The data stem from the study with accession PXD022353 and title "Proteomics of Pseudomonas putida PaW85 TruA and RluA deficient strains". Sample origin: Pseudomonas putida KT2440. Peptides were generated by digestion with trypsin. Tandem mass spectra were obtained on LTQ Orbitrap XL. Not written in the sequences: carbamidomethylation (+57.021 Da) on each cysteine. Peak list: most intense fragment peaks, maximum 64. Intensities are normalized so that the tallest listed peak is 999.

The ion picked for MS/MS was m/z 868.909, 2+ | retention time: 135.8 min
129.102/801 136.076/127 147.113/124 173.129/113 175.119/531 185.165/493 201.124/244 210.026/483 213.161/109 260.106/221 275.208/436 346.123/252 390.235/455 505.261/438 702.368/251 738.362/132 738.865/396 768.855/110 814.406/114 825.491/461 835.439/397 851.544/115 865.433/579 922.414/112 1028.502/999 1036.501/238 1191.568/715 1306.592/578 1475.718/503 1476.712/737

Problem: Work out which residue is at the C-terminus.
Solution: Lysine, symbol K.

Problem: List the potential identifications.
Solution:
  LSTEDYYNFVDDKK - fairly confident, 90%

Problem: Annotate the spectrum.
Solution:
147.113,y1
275.208,y2
390.235,y3
505.261,y4
865.433,y7
1028.502,y8
1191.568,y9
1306.592,y10
201.124,b2
129.102,y1-H2O
173.129,a2
346.123,TED internal
136.076,imm(Y)

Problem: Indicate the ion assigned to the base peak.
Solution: m/z 1028.502 = y8; the last 8 residues (YNFVDDKK), charge 1+.

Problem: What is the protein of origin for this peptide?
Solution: Nucleoprotein/polynucleotide-associated enzyme (PP_1658, Q88MB6), residues 92 to 105.

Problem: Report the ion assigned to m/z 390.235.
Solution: At m/z 390.235 the ion is y3, which denotes the last 3 residues (DKK), charge 1+.